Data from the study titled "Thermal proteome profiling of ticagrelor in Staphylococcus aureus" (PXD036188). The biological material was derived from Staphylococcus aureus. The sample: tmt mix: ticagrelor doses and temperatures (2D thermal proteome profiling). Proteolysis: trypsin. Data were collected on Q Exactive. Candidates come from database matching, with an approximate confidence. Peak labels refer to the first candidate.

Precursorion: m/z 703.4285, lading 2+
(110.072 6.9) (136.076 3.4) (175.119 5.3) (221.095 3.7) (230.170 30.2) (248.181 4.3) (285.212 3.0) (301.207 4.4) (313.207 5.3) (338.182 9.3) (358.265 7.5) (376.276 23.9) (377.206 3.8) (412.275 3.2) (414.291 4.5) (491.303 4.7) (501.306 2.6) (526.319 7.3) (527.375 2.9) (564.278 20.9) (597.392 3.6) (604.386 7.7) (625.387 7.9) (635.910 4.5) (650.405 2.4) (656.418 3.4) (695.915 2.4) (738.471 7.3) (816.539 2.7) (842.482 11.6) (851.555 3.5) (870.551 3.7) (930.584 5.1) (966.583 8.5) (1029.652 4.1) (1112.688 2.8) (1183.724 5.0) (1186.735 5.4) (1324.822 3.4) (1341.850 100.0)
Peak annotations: 376.276 -> y1 +K[TMT6plex] | 491.303 -> y2 +D | 604.386 -> y3 +L | 816.539 -> y5 +VI | 930.584 -> y6 +N | 1029.652 -> y7 +V | 377.206 -> b1 +[TMT6plex]-M[Oxidation] | 358.265 -> y1-H2O | 412.275 -> b2-CH4SO | 526.319 -> b3-CH4SO | 625.387 -> b4-CH4SO | 738.471 -> b5-CH4SO | 851.555 -> b6-CH4SO | 966.583 -> b7-CH4SO | 230.170 -> cleaved tag
Peptide: [TMT6plex]-M[Oxidation]VNVILDK[TMT6plex] (0.90)
Molecular formula: C57[13C]8H114N12[15N]2O17S | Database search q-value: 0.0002 | Precursor neutral mass: 1404.842 Da | Stretches of unproven order: V4-I5